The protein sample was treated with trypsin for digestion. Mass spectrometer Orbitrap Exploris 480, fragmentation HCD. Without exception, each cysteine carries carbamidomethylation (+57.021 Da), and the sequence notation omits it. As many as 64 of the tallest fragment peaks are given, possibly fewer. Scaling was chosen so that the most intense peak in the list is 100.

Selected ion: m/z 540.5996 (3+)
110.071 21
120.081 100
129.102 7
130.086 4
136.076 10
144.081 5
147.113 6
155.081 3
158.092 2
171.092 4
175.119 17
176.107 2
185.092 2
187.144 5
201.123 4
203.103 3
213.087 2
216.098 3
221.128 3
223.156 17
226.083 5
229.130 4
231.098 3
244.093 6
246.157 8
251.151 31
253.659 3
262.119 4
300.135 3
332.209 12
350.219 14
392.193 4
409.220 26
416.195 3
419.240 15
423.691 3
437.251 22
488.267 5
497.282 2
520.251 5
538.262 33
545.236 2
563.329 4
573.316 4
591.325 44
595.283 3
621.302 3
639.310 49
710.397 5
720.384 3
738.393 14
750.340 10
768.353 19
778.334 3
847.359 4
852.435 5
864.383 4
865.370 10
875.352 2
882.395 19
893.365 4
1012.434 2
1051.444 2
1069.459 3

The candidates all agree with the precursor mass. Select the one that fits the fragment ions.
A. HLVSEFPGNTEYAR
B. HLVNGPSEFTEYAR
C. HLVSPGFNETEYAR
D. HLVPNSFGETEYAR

The answer is C. b and y ions matched in the spectrum: 8 for A, 7 for B, 13 for C and 9 for D.

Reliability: confident
Peak labels: 175.119: y(1) +R, 246.157: y(2) +A, 409.220: y(3) +Y, 538.262: y(4) +E, 639.310: y(5) +T, 768.353: y(6) +E, 882.395: y(7) +N, 251.151: b(2) +HL, 350.219: b(3) +V, 437.251: b(4) +S, 591.325: b(6) +PG, 738.393: b(7) +F, 852.435: b(8) +N, 158.092: y(1)-NH3, 229.130: y(2)-NH3, 392.193: y(3)-NH3, 520.251: y(4)-H2O, 621.302: y(5)-H2O, 750.340: y(6)-H2O, 864.383: y(7)-H2O, 865.370: y(7)-NH3, 1012.434: y(8)-NH3, 1069.459: y(9)-NH3, 332.209: b(3)-H2O, 419.240: b(4)-H2O, 573.316: b(6)-H2O, 720.384: b(7)-H2O, 223.156: a(2), 563.329: a(6), 710.397: a(7), 155.081: internal-PG, 185.092: internal-SP, 203.103: internal-ET-CO, 213.087: internal-ET-H2O, 216.098: internal-NE-CO, 226.083: internal-NE-H2O, 231.098: internal-ET, 244.093: internal-NE, 262.119: internal-FN, 416.195: internal-PGFN, 545.236: internal-PGFNE, 110.071: immonium H, 120.081: immonium F, 136.076: immonium Y